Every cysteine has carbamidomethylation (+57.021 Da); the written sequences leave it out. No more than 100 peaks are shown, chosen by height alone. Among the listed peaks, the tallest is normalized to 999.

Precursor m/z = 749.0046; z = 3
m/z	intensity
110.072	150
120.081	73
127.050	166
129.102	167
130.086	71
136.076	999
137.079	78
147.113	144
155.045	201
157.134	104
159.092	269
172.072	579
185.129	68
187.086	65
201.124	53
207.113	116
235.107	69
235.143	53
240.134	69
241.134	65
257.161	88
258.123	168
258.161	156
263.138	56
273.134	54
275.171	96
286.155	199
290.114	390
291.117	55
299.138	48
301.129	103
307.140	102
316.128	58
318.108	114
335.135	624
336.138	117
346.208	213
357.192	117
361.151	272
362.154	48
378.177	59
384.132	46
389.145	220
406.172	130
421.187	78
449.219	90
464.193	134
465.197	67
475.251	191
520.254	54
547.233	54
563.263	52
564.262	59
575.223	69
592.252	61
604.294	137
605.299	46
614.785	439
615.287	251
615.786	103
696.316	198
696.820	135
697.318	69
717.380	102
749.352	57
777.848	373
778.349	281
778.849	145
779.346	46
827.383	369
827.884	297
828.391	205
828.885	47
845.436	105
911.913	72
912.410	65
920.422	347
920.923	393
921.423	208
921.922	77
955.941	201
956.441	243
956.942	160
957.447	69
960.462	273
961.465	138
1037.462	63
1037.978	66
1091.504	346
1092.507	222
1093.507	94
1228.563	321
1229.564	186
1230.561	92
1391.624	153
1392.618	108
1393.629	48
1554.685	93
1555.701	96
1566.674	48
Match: GNYAWVYYHMDQLEEAQK, very strong
Error: -1.2 ppm | Share of listed intensity explained: 88% | Backbone bonds with an ion: 16 of 17 | Protein match: Interferon-induced protein with tetratricopeptide repeats 5 (IFIT5, Q13325) | Residues the ladder does not order: G1-N2
Fragment annotation:
ion	m/z
y1	147.11
y2	275.17
y3	346.21
y4	475.25
y5	604.29
y6	717.38
y7	845.44
y8	960.46
y9	1091.50
y10	1228.56
y10^2+	614.79
y11	1391.62
y11^2+	696.32
y12	1554.69
y12^2+	777.85
y13^2+	827.38
y14^2+	920.42
y15^2+	955.94
b2	172.07
b3	335.14
b4	406.17
b5	592.25
y1-18	129.10
y1-17	130.09
y2-18	257.16
y14-17^2+	911.91
b2-17	155.05
b3-17	318.11
b4-17	389.15
b5-17	575.22
a3	307.14
a4	378.18
int YA-28	207.11
int YA	235.11
int VY-28	235.14
int AW	258.12
int WV-28	258.16
int VY	263.14
int YH-28	273.13
int WV	286.16
int YH	301.13
int AWV	357.19
int HMD	384.13
int YAW	421.19
int WVY	449.22
int YYH	464.19
int YAWV	520.25
int VYYH	563.26
imm. H	110.07
imm. Y	136.08
imm. W	159.09
imm. Y isotope	137.08
b3 isotope	336.14
int YYH isotope	465.20
y5 isotope	605.30
y10^2+ isotope	615.29
y10^2+ 2nd isotope	615.79
y11^2+ isotope	696.82
y11^2+ 2nd isotope	697.32
y12^2+ isotope	778.35
y12^2+ 2nd isotope	778.85
y12^2+ 3rd isotope	779.35
y13^2+ isotope	827.88
y13^2+ 2nd isotope	828.39
y13^2+ 3rd isotope	828.89
y14-17^2+ isotope	912.41
y14^2+ isotope	920.92
y14^2+ 2nd isotope	921.42
y14^2+ 3rd isotope	921.92
y15^2+ isotope	956.44
y15^2+ 2nd isotope	956.94
y15^2+ 3rd isotope	957.45
y8 isotope	961.47
y9 isotope	1092.51
y9 2nd isotope	1093.51
y10 isotope	1229.56
y10 2nd isotope	1230.56
y11 isotope	1392.62
y11 2nd isotope	1393.63
y12 isotope	1555.70

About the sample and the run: Species of origin: Homo sapiens. Fragment ions were generated by HCD.